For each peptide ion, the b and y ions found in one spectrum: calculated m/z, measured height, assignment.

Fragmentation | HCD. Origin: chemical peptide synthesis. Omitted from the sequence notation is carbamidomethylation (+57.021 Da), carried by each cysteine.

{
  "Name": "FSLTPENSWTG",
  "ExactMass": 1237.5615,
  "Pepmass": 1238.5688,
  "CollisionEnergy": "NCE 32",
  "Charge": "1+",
  "peaks": [[235.108, 10.0, "b2"], [348.192, 6.0, "b3"], [363.166, 5.0, "y3"], [449.239, 19.0, "b4"], [450.198, 2.0, "y4"], [564.241, 3.0, "y5"], [675.335, 4.0, "b6"], [790.337, 100.0, "y7"], [876.410, 11.0, "b8"], [891.384, 10.0, "y8"]]
}

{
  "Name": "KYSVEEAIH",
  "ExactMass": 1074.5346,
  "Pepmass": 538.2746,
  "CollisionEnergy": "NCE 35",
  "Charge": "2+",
  "peaks": [[156.077, 100.0, "y1"], [269.161, 16.0, "y2"], [292.166, 6.0, "b2"], [340.198, 6.0, "y3"], [379.198, 2.0, "b3"], [469.241, 4.0, "y4"], [478.266, 1.0, "b4"], [598.283, 5.0, "y5"], [607.309, 2.0, "b5"], [697.352, 3.0, "y6"], [736.351, 2.0, "b6"], [784.384, 15.0, "y7"], [807.388, 7.0, "b7"], [920.472, 5.0, "b8"], [947.447, 7.0, "y8"]]
}

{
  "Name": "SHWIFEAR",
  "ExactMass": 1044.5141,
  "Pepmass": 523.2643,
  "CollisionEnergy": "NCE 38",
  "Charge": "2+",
  "peaks": [[175.119, 36.0, "y1"], [225.098, 100.0, "b2"], [246.156, 40.0, "y2"], [375.199, 2.0, "y3"], [411.178, 21.0, "b3"], [479.748, 3.0, "y7++"], [522.267, 16.0, "y4"], [635.351, 39.0, "y5"], [821.430, 65.0, "y6"]]
}